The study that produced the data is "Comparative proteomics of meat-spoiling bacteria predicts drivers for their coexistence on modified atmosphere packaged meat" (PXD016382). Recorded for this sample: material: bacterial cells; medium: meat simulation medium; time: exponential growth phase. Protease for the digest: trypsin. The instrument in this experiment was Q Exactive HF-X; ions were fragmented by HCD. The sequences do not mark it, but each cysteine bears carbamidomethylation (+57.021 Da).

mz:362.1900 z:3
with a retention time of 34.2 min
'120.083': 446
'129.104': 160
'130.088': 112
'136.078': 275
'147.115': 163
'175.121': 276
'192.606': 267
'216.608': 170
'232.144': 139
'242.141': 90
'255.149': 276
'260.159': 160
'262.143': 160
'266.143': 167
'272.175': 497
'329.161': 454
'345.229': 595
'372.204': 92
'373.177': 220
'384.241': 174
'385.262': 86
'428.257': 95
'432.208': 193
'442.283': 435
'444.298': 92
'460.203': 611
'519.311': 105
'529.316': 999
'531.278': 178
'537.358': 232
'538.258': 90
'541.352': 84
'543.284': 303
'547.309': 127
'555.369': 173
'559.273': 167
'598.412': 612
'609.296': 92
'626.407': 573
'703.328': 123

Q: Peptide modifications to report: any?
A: No modifications to list.

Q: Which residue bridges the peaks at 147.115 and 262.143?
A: The separation is 115.028, consistent with aspartate (D) at residue mass 115.027.

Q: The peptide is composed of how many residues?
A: The peptide is 8 residues long.

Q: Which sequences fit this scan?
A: IRNYFEDK [near certain]

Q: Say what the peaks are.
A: Imm-F 120.083, y1-H2O 129.104, y1-NH3 130.088, Imm-Y 136.078, y1 147.115, y2 262.143, y3-H2O 373.177, b3 384.241, a4 519.311, y4 538.258, b4 547.309